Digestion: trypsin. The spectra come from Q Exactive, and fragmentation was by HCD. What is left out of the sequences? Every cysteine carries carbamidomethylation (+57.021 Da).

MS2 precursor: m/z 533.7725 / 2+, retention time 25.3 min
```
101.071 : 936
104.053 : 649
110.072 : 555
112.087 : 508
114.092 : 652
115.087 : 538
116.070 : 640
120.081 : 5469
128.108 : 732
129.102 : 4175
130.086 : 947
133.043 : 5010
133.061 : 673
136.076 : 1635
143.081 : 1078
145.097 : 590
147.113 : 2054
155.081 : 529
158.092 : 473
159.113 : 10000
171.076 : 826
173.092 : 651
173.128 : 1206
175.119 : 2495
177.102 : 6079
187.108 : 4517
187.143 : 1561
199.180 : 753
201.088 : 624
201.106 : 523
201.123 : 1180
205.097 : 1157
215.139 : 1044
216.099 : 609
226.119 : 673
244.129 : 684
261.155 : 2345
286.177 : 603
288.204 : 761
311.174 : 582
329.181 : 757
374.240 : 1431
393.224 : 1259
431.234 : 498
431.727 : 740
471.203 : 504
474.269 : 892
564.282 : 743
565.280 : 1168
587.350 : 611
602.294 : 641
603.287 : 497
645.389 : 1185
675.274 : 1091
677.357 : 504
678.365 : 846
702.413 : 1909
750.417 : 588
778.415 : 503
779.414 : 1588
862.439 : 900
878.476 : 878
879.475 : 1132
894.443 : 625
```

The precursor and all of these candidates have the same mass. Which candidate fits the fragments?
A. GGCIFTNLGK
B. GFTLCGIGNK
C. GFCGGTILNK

Select C (GFCGGTILNK). Ion matches (b and y): 1 for A, 5 for B and 8 for C.

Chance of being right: 99%
Fragment assignments: 120.081 is F immonium; 129.102 is y1-H2O; 130.086 is y1-NH3; 133.043 is C(cam) immonium; 147.113 is y1; 177.102 is a2; 205.097 is b2; 216.099 is int GGT; 244.129 is y2-NH3; 261.155 is y2; 286.177 is y5-NH3^2; 329.181 is int GGTI; 374.240 is y3; 431.727 is y8^2; 645.389 is y6; 702.413 is y7; 862.439 is y8
Probably mixed in: STQYLGELR, charge 2, m/z 533.78; its peaks: 175.119 is y1; 288.204 is y2; 474.269 is y4; 587.350 is y5; 750.417 is y6; 878.476 is y7